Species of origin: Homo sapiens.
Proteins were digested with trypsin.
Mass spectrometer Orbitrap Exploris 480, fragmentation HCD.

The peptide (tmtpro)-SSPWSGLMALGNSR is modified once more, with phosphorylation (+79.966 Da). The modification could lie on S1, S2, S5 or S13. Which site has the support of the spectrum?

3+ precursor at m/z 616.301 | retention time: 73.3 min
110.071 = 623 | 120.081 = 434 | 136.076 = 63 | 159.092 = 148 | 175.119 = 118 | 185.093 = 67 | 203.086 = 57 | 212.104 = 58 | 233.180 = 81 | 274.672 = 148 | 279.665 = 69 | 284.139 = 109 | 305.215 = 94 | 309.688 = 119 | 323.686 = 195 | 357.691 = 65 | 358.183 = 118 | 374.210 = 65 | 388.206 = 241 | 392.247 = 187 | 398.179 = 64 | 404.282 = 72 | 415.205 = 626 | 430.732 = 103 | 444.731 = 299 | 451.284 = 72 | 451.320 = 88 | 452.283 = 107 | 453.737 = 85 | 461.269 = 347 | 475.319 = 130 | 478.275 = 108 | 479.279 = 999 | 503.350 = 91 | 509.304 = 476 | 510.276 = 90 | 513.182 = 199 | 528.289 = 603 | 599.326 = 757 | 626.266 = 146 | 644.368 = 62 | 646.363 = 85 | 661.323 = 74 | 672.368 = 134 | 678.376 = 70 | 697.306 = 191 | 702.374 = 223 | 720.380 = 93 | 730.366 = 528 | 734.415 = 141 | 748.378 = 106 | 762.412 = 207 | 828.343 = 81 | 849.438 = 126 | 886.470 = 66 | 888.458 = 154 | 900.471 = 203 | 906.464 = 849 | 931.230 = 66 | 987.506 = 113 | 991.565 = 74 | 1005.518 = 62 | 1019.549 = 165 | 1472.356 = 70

site: S13 | peptide: (tmtpro)-SSPWSGLMALGNS(ph)R. The fragment evidence, y4 at 513.182, y6 at 697.306 and b6 at 906.464, agrees with S13 but not with S5. When tested against b2 at 479.279, b4 at 762.412 and b6 at 906.464, the placement at S13 holds and the placement at S2 does not. Judged by b2 at 479.279, b4 at 762.412 and b6 at 906.464, the fit is to S13 and not to S1.

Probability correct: 99%
Peak annotations:
175.119 y1
513.182 y4
626.266 y5
697.306 y6
828.343 y7
392.247 b1
479.279 b2
762.412 b4
849.438 b5
906.464 b6
1019.549 b7
358.183 y3-H3PO4
415.205 y4-H3PO4
528.289 y5-H3PO4
599.326 y6-H3PO4
730.366 y7-H3PO4
900.471 y9-H3PO4
987.506 y10-H3PO4
461.269 b2-H2O
888.458 b6-H2O
451.284 a2
734.415 a4
185.093 int. SP
203.086 int. MA
284.139 int. PW
159.092 W immonium
305.215 cleaved tag